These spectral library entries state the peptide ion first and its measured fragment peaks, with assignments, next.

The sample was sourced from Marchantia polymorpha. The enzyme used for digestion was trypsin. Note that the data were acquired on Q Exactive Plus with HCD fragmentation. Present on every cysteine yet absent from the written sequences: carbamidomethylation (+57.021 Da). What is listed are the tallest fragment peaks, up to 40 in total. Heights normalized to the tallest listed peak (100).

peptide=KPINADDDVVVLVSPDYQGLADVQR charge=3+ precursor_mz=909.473
129.102	26	?
136.075	8	Imm-Y
175.119	14	y1
185.165	11	internal VL-28
187.107	11	internal VS
213.086	16	internal PD
213.159	17	internal VL
300.118	8	internal SPD
300.191	9	internal LVS
303.177	10	y2
376.148	6	internal PDY
402.244	27	y3
484.737	14	b9^2
504.207	7	internal PDYQ
517.271	16	y4
534.271	45	b10^2
583.805	47	b11^2
588.308	21	y5
590.813	7	?
631.310	37	y11^2
640.347	15	b12^2
674.825	20	y12^2
758.413	44	y7
869.394	13	b8
872.441	7	?
886.470	14	y8
939.439	9	?
968.465	53	b9
1038.511	7	?
1049.534	28	y9
1067.531	75	b10
1164.560	13	y10
1166.600	56	b11
1261.613	100	y11
1279.689	22	b12
1348.646	68	y12
1378.759	13	b13
1447.719	23	y13
1449.739	7	?
1465.775	9	b14
How sure: 99%

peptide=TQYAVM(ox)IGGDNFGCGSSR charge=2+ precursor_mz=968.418
119.082	12	?
130.086	8	?
175.119	13	y1
195.076	7	?
230.113	57	b2
235.107	12	internal YA
300.118	11	?
318.130	14	?
393.176	33	b3
406.203	8	y4
444.219	13	?
464.212	28	b4
481.211	8	internal YAVM(ox)
545.274	8	b5-18
563.279	12	b5
566.275	9	?
623.255	15	y6
692.306	8	b6-18
710.315	9	b6
740.300	16	?
855.330	9	?
884.365	17	y8
936.411	13	?
1056.415	23	y10
1061.483	9	?
1093.499	24	?
1093.983	14	?
1113.436	100	y11
1182.552	13	?
1192.528	11	?
1193.013	9	?
1226.519	48	y12
1243.061	13	?
1309.557	26	y13-64
1373.558	42	y13
1408.606	11	?
1472.627	16	y14
1479.635	9	?
1543.674	17	?
1706.699	11	?
How sure: 99%